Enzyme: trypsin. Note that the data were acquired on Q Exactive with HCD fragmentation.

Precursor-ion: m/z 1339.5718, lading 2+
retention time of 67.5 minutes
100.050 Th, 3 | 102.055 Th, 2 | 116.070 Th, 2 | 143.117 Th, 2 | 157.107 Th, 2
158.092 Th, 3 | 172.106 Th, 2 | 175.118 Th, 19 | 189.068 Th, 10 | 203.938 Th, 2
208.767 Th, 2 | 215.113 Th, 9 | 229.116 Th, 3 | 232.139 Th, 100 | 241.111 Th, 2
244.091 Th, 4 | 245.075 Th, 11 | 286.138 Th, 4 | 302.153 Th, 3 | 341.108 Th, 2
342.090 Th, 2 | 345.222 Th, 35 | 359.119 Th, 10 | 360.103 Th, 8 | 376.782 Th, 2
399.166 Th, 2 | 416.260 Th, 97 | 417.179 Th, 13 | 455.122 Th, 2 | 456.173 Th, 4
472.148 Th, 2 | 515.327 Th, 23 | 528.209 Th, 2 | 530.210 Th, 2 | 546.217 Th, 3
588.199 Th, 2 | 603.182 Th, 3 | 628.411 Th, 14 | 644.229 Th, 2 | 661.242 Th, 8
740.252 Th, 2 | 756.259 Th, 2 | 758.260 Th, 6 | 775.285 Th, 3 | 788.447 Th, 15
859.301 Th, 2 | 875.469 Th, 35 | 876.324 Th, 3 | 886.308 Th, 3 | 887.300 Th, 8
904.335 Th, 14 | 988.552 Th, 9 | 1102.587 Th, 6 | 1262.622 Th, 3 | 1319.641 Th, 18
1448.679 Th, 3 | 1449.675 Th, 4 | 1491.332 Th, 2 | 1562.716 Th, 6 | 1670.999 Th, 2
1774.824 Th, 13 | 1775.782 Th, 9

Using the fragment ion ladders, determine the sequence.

Precursor (2+) at m/z 1339.5718: neutral mass 2677.129 Da.

y ladder, starting at 19.018 for water plus a proton, read from the C-terminus:
y1 175.118: +156.100 = R
y2 232.139: +57.021 = G
y3 345.222: +113.083 = L/I
y4 416.260: +71.038 = A
y5 515.327: +99.067 = V
y6 628.411: +113.084 = L/I
y7 788.447: +160.036 = C(+57.02)
y8 875.469: +87.022 = S
y9 988.552: +113.083 = L/I
y10 1102.587: +114.035 = N
y11 1262.622: +160.035 = C(+57.02)
y12 1319.641: +57.019 = G
y13 1448.679: +129.038 = E
y14 1562.716: +114.037 = N
The whole peptide (MH+) lies 1115.42 above the last y ion, matching an unassigned stretch

b series | from N-terminus | start H+ (1.007):
b2 189.068: +188.061 = a gap that fits G + M, or S + T (order open)
b3 302.153: +113.085 = L/I
b4 417.179: +115.026 = D
b5 546.217: +129.038 = E
b6 661.242: +115.025 = D
b7 775.285: +114.043 = N
b8 904.335: +129.050 = E

From b 904.335, y 1562.716 and the neutral mass: 212.09 = a gap that fits D + P (order open)

That gives (188.061 Da)LDEDNE(212.09 Da)NEGC(+57.02)NLSC(+57.02)LVALGR; these steps do not settle the rest. L stands for leucine or isoleucine, which have the same mass.

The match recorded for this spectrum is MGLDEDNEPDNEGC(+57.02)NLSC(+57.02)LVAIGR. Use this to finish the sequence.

The gap of 188.061 is MG, calculated 188.062.
The gap of 212.09 is PD, calculated 212.080.
Whole peptide: calculated 2677.142 Da, measured 2677.129.

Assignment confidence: 0.99
Explained peaks: 102.055: imm. E; 157.107: y1-H2O; 158.092: y1-NH3; 175.118: y1; 189.068: b2; 215.113: y2-NH3; 229.116: internal-LD; 232.139: y2; 244.091: internal-NE; 245.075: internal-DE; 286.138: internal-GLD; 302.153: b3; 341.108: internal-EDN-H2O; 342.090: internal-DED-H2O; 345.222: y3; 359.119: internal-EDN; 360.103: internal-DED; 399.166: b4-H2O; 416.260: y4; 417.179: b4; 456.173: internal-DNEP; 515.327: y5; 528.209: b5-H2O; 546.217: b5; 628.411: y6; 661.242: b6; 758.260: b7-NH3; 775.285: b7; 788.447: y7; 875.469: y8; 886.308: b8-H2O; 887.300: b8-NH3; 904.335: b8; 988.552: y9; 1102.587: y10; 1262.622: y11; 1319.641: y12; 1448.679: y13; 1449.675: y13 isotope; 1562.716: y14; 1774.824: y16